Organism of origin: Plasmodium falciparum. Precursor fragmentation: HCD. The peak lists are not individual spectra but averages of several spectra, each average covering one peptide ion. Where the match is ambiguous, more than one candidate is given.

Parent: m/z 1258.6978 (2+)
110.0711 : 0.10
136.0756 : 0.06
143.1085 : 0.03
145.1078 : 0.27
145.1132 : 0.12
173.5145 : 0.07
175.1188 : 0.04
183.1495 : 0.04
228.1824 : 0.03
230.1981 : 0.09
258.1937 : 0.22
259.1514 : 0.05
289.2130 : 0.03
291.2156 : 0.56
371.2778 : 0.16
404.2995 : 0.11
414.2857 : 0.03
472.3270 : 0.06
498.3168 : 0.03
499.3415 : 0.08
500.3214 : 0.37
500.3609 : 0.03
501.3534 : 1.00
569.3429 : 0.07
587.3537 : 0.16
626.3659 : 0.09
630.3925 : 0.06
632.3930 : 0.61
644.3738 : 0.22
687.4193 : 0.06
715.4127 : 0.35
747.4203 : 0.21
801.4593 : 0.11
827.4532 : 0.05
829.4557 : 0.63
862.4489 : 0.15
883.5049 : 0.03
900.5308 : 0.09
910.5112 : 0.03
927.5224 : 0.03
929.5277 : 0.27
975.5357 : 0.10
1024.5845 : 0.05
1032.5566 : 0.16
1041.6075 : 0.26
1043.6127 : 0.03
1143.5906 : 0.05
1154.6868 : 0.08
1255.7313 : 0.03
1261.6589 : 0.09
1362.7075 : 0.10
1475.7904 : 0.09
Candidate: (itraq4)-ILESGANVILTTQGIDDMPLK(itraq4)
Assignment confidence: confident
Not ruled out: n/a
PTMs: an iTRAQ 4-plex tag on the N-terminus and an iTRAQ 4-plex tag on K21
Chemical formula: C105[13C]6H190N26[15N]2O35S
Calculated monoisotopic mass: 2515.3811 Da
Explained intensity: 83%
Bond coverage: 18 of 20
Order not shown by the fragments: V8-I9, T12-Q13
Fragment ions:
| m/z | ion |
|---|---|
| 145.1078 | whole tag |
| 230.1981 | a(1) |
| 258.1937 | b(1) |
| 291.2156 | y(1) |
| 371.2778 | b(2) |
| 404.2995 | y(2) |
| 472.3270 | a(3) |
| 500.3214 | b(3) |
| 501.3534 | y(3) |
| 569.3429 | b(4)-H2O |
| 587.3537 | b(4) |
| 626.3659 | b(5)-H2O |
| 632.3930 | y(4) |
| 644.3738 | b(5) |
| 687.4193 | a(6) |
| 715.4127 | b(6) |
| 747.4203 | y(5) |
| 801.4593 | a(7) |
| 829.4557 | b(7) |
| 862.4489 | y(6) |
| 910.5112 | b(8)-H2O |
| 975.5357 | y(7) |
| 1024.5845 | b(9)-NH3 |
| 1032.5566 | y(8) |
| 1041.6075 | b(9) |
| 1143.5906 | y(9)-NH3 |
| 1154.6868 | b(10) |
| 1255.7313 | b(11) |
| 1261.6589 | y(10) |
| 1362.7075 | y(11) |
| 1475.7904 | y(12) |